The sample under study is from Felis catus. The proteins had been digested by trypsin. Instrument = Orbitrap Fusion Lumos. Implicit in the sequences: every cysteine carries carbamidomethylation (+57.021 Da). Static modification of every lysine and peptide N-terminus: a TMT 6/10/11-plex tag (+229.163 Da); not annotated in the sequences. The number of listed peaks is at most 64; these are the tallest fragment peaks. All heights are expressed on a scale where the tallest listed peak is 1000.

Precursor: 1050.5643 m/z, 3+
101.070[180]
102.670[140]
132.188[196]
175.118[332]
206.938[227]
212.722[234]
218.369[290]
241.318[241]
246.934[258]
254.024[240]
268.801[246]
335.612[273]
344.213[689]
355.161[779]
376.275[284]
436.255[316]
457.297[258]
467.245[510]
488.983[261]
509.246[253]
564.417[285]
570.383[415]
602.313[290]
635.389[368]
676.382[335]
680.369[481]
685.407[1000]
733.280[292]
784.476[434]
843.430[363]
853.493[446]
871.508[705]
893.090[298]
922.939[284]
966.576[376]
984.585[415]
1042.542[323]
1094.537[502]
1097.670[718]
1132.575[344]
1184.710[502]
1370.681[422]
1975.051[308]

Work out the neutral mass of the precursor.
Neutral mass = 3 × (m/z − 1.00728) = 3148.671 Da.

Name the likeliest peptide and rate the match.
{"NLIDVSLLSPEQLQYLNHYYQTIR": "99%"}

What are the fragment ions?
101.070 (Imm-Q); 175.118 (y1); 344.213 (b1); 355.161 (internal PEQ); 457.297 (b2); 570.383 (b3); 680.369 (y5); 685.407 (b4); 784.476 (b5); 843.430 (y6); 853.493 (b6-H2O); 871.508 (b6); 966.576 (b7-H2O); 984.585 (b7); 1094.537 (y8); 1097.670 (b8); 1184.710 (b9); 1370.681 (y10)

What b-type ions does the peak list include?
b1, b2, b3, b4, b5, b6, b7, b8 and b9.

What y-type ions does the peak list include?
y1, y5, y6, y8 and y10.